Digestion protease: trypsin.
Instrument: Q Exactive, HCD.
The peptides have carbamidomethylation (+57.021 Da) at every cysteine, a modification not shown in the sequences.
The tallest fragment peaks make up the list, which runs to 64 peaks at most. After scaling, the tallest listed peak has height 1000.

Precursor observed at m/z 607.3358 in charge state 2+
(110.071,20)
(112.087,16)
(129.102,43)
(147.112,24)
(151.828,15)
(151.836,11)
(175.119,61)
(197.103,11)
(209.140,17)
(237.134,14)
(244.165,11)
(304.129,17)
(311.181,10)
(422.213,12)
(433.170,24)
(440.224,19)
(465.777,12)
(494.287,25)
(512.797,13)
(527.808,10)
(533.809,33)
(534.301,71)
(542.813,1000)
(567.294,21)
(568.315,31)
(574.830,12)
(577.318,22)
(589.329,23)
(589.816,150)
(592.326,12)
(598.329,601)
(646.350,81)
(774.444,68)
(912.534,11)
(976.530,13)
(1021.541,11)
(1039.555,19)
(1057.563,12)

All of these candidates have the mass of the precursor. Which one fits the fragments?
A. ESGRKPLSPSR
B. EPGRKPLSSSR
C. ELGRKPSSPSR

Result: B, EPGRKPLSSSR. Match counts for b and y ions: 3 for A, 9 for B and 3 for C.

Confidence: 0.99
Peak identities:
112.087,R-NH3 immonium
175.119,y1
311.181,PGR internal
422.213,b4-H2O
440.224,b4
465.777,y8++
494.287,y9++
533.809,y10-H2O++
534.301,y10-NH3++
542.813,y10++
568.315,b5
598.329,parent-H2O++
646.350,y6
774.444,y7
912.534,y8-H2O
1021.541,b10-H2O
1039.555,b10